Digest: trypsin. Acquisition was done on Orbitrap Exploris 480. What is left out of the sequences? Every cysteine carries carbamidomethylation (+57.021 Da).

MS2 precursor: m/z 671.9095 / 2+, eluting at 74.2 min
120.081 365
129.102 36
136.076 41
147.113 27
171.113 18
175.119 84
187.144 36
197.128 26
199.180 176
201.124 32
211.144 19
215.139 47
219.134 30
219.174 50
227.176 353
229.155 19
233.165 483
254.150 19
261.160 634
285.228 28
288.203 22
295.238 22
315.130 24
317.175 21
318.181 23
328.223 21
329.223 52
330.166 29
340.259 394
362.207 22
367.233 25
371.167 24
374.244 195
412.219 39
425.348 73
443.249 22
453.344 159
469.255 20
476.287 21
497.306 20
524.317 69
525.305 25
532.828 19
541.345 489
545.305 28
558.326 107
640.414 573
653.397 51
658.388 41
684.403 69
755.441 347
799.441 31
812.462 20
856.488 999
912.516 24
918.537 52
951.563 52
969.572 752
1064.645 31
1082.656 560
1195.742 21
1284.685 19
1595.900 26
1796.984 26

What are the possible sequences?
FLLLTDVPGVLR
Chance of being right: 99%

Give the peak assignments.
y_8 (856.49), y_9 (969.57), b_2 (261.16), y_6 (640.41), y_10 (1082.66), y_5 (541.35), a_2 (233.17), int(LLL) (340.26), F immonium (120.08), int(LL) (227.18), y_7 (755.44), b_3 (374.24), int(LL-CO) (199.18), y_1 (175.12), y_5-NH3 (524.32), y_9-H2O (951.56), int(LT) (215.14), int(LT-CO) (187.14), y_10-H2O (1064.65), int(LTD) (330.17), int(VP) (197.13), int(PGVL) (367.23), y_2 (288.20), int(LLTD) (443.25), y_9-H2O 2+ (476.29), int(LLT) (328.22), y_11 (1195.74), int(VPG) (254.15), y_10-H2O 2+ (532.83)

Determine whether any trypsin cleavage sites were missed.
No.

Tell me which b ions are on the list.
b2 and b3.